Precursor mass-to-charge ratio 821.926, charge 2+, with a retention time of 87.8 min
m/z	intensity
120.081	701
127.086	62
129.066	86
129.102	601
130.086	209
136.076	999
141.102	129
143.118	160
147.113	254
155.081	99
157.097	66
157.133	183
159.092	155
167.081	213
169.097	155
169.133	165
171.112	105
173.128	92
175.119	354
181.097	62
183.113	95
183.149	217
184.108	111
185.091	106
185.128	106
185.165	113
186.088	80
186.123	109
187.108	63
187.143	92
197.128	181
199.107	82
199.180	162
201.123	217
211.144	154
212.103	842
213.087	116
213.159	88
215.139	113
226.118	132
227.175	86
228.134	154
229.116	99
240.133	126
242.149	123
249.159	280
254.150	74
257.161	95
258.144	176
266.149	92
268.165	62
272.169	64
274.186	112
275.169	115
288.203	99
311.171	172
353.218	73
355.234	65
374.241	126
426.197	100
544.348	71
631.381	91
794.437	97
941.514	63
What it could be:
1. LYPNVDFYSGIVQK: 0.99
Modifications: none; Monoisotopic mass: 1641.8403 Da; Intensity explained: 39%; Bonds covered: 7 of 13; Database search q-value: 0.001; Measured neutral mass: 1641.837 Da; Order taken from the database: L1-D6, G10-I11
Fragment assignments:
120.081	701	immonium F
127.086	62	?
129.066	86	?
129.102	601	y1-H2O
130.086	209	y1-NH3
136.076	999	immonium Y
141.102	129	?
143.118	160	?
147.113	254	y1
155.081	99	?
157.097	66	?
157.133	183	?
159.092	155	?
167.081	213	?
169.097	155	?
169.133	165	?
171.112	105	?
173.128	92	?
175.119	354	?
181.097	62	?
183.113	95	?
183.149	217	?
184.108	111	?
185.091	106	?
185.128	106	?
185.165	113	?
186.088	80	?
186.123	109	?
187.108	63	?
187.143	92	?
197.128	181	?
199.107	82	?
199.180	162	?
201.123	217	?
211.144	154	?
212.103	842	?
213.087	116	?
213.159	88	?
215.139	113	?
226.118	132	?
227.175	86	?
228.134	154	?
229.116	99	?
240.133	126	?
242.149	123	?
249.159	280	a2
254.150	74	?
257.161	95	y2-H2O
258.144	176	y2-NH3
266.149	92	?
268.165	62	?
272.169	64	?
274.186	112	?
275.169	115	y2
288.203	99	?
311.171	172	internal PNV
353.218	73	?
355.234	65	?
374.241	126	y3
426.197	100	internal PNVD
544.348	71	y5
631.381	91	y6
794.437	97	y7
941.514	63	y8

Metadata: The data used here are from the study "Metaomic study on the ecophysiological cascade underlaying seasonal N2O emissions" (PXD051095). Protein cleavage by trypsin. Fragmentation by HCD; spectra measured on Q Exactive Plus.